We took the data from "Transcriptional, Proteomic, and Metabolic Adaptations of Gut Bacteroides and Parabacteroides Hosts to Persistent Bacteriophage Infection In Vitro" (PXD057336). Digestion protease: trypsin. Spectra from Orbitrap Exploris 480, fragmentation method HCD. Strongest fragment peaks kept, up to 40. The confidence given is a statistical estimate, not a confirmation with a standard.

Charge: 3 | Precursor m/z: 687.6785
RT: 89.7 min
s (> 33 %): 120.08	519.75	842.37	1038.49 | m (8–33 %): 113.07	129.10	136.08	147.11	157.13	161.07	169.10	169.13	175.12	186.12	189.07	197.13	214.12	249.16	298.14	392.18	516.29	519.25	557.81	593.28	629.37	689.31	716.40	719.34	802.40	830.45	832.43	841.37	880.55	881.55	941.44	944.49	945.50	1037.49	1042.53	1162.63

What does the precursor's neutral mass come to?
2060.014 Da = 3 × (m/z − 1.00728).

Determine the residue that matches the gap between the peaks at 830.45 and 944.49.
Observed difference: 114.04. Matching residue: asparagine (N). Residue mass: 114.04.

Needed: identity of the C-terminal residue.
That is arginine (R).

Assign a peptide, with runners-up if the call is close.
{"LYDPAEISDLNNSINNLR": "confident, 99%"}

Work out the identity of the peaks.
  136.08 Y immonium
  175.12 y1
  249.16 a2
  298.14 internal PAE
  392.18 b3
  516.29 y4
  629.37 y5
  689.31 b6
  716.40 y6
  802.40 b7
  830.45 y7
  944.49 y8

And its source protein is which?
OmpA family protein (DW712_22640, A0A414KZZ4, Bacteroides intestinalis), residues 209 to 226 (other genes whose proteins hold it: 3).